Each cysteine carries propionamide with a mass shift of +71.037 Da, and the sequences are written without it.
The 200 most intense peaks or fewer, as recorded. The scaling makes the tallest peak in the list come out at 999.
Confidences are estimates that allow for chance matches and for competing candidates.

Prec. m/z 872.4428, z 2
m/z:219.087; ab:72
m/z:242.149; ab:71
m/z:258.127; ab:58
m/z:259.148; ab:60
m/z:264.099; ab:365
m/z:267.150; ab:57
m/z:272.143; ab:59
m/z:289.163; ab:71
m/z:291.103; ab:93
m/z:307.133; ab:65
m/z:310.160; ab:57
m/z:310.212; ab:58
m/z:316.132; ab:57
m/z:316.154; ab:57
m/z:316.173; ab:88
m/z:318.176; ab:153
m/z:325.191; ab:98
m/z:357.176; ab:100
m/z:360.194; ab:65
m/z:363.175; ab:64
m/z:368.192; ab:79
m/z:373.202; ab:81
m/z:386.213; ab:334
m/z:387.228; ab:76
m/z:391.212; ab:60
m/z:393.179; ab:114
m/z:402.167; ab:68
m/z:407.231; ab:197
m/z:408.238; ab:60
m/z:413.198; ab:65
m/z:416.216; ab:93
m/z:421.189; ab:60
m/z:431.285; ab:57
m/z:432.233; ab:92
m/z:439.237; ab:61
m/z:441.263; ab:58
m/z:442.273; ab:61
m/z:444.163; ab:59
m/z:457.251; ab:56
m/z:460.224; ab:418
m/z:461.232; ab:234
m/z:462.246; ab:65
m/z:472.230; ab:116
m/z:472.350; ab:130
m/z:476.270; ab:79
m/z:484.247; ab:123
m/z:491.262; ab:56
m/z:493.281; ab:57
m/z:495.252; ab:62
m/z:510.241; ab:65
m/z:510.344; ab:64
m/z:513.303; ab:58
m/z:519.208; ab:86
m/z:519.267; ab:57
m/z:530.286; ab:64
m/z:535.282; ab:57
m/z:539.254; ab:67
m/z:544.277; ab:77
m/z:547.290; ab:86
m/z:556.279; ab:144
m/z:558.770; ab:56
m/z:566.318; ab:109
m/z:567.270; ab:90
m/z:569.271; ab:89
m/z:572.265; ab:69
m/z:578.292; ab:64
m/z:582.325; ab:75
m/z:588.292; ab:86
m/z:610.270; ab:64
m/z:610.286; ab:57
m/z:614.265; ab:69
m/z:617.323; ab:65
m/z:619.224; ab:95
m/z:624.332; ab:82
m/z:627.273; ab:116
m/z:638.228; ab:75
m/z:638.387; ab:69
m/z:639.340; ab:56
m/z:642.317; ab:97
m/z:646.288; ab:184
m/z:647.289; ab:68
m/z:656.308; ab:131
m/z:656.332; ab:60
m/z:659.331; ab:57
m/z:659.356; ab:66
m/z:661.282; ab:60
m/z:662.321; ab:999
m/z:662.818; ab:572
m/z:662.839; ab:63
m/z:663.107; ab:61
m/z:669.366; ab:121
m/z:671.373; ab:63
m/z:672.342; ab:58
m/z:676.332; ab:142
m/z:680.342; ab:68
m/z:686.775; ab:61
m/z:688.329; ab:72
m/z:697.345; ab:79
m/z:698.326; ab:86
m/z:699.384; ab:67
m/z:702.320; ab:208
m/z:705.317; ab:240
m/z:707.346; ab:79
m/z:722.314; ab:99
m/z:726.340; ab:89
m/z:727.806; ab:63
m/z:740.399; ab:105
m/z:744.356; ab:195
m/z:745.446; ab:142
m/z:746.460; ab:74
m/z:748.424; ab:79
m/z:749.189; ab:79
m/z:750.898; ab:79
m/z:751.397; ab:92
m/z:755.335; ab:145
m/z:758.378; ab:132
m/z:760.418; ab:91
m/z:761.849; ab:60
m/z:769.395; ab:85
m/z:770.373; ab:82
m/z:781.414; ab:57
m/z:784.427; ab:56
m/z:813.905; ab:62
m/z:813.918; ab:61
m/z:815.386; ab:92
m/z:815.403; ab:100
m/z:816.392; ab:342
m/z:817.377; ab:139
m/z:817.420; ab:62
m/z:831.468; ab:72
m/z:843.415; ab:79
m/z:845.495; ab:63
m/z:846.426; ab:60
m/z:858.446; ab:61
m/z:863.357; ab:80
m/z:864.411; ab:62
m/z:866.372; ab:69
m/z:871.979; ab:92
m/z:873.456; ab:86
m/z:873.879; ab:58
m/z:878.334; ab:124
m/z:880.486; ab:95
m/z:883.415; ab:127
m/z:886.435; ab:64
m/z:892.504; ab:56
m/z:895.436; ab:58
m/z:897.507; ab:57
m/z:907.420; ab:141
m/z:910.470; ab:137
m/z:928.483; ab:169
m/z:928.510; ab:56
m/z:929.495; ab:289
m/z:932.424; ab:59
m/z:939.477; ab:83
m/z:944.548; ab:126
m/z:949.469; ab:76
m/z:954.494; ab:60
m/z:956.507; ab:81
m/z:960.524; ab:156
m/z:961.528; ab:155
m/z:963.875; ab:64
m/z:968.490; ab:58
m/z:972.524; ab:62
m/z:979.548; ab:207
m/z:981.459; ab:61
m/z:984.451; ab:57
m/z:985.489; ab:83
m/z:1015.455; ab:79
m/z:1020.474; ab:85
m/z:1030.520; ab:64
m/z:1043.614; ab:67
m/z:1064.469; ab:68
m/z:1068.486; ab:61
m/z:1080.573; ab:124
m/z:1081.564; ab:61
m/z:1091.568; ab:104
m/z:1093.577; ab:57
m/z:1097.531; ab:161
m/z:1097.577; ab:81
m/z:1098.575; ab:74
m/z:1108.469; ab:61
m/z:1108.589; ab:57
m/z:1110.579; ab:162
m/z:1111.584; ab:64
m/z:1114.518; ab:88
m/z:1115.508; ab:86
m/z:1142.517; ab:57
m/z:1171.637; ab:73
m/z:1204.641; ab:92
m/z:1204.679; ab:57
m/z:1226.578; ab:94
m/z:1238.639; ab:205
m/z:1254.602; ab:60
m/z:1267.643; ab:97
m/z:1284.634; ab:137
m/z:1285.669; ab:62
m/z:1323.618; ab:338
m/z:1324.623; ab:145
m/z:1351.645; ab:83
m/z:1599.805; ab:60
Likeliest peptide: STAPVMDLLGLDAPVAC
Match probability: 99%
Alternatives: n/a
Molecular formula: C75H126N18O25S2
Calculated monoisotopic mass: 1742.8583 Da
Mass error: +7.3 ppm
Bonds covered: 9 of 16
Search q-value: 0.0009
Termini: one end was not made by the enzyme
Order not shown by the fragments: S1-P4, V5-D7, D12-A13, A16-C17
Assigned peaks:
264.099 y2
363.175 y3
460.224 y4
646.288 y6
816.392 y8
929.495 y9
357.176 b4
702.320 b7
815.403 b8
928.483 b9
985.489 b10
1284.634 b13
569.271 b6-H2O
910.470 b9-H2O
1080.573 b11-H2O
461.232 y4 M+1
647.289 y6 M+1

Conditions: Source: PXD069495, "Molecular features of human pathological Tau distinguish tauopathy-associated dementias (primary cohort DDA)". This one is from Homo sapiens. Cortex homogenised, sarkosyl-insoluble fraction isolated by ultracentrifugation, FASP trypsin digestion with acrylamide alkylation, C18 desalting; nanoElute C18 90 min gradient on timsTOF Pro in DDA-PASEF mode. The protease used was trypsin. Data acquired on timsTOF Pro.